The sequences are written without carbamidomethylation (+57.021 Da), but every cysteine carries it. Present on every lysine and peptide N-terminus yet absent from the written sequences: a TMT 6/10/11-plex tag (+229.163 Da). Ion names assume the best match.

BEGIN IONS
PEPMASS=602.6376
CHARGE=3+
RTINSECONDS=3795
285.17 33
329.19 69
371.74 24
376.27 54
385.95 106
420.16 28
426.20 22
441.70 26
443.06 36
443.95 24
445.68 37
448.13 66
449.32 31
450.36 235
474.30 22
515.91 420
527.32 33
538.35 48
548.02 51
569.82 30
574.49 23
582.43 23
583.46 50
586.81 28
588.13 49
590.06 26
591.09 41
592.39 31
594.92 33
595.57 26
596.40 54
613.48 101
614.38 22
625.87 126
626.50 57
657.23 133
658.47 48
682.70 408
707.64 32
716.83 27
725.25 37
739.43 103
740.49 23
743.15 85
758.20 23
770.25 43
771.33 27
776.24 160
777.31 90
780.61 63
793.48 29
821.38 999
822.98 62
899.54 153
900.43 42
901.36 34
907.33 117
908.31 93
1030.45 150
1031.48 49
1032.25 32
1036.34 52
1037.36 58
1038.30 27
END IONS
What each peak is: 443.06 -> y3 | 613.48 -> y5 | 776.24 -> y6 | 907.33 -> y7 | 1036.34 -> y8 | 657.23 -> b4 | 770.25 -> b5 | 899.54 -> b6 | 450.36 -> b6 2+ | 1030.45 -> b7 | 515.91 -> b7 2+ | 625.87 -> b9 2+ | 682.70 -> b10 2+ | 739.43 -> b11 2+ | 821.38 -> b12 2+ | 614.38 -> y5 isotope | 771.33 -> b5 isotope | 777.31 -> y6 isotope | 900.43 -> b6 isotope | 1031.48 -> b7 isotope
Candidate: IAQDLEMYGINYF (firm, 99%)
Modifications: only the fixed ones
Precursor mass error: +0.1 ppm
Intensity explained: 66%
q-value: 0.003
Protein: Ezrin (EZR, P15311)
Species: Homo sapiens
Observed mass: 1804.891 Da
Cleavage: one end was not made by the enzyme

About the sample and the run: Sampled organism(s): Homo sapiens. Experimental condition: material: cell line lysate. Proteins were cut into peptides with trypsin. Spectra were recorded on Orbitrap Fusion using CID fragmentation. Fragment tolerance: 0.5 m/z.